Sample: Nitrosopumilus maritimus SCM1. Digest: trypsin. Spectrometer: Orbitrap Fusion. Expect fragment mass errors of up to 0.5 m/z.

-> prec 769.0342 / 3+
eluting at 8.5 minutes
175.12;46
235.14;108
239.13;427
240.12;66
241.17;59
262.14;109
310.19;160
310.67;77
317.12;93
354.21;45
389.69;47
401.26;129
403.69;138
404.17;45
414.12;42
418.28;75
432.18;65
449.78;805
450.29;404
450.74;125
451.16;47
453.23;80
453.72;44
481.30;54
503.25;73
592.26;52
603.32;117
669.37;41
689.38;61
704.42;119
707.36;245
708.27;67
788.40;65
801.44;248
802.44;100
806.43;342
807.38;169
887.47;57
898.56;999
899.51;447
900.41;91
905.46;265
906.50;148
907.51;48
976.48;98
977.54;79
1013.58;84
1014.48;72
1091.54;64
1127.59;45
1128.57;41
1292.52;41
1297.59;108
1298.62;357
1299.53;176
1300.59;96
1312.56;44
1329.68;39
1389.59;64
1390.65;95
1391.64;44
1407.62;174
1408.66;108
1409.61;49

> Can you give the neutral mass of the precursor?
The m/z less the proton mass (1.00728), all multiplied by 3, is 2304.081 Da.

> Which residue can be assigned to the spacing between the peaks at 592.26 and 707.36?
The step is 115.10; aspartate (D) has residue mass 115.03 and matches it.

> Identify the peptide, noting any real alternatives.
HPTAGQDVVADSNDPPTGQGVSR - 0.99

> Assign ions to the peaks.
y9+ = 898.56; y9++ = 449.78; y9+ iso1 = 899.51; b8+ = 806.43; b9+ = 905.46; y8+ = 801.44; b7+ = 707.36; b14+ = 1407.62; b8+ iso1 = 807.38; b9+ iso1 = 906.50; b8++ = 403.69; y4-NH3+ or y8++ = 401.26; y7+ = 704.42; y6+ = 603.32; y2+ = 262.14; b2+ = 235.14; b14+ iso1 = 1408.66; y8+ iso1 = 802.44; b10+ = 976.48; b14-NH3+ = 1390.65; y10+ = 1013.58; b9++ = 453.23; y4+ = 418.28; b7+ iso1 = 708.27; b8-H2O+ = 788.40; b11+ = 1091.54; b14-H2O+ = 1389.59; b7-H2O+ = 689.38; b9-H2O+ = 887.47; b6+ = 592.26; y1+ = 175.12; y11+ = 1127.59; b7++ = 354.21; y13-NH3+ = 1312.56; b14-NH3+ iso1 = 1391.64; b13+ = 1292.52; y11+ iso1 = 1128.57; y13+ = 1329.68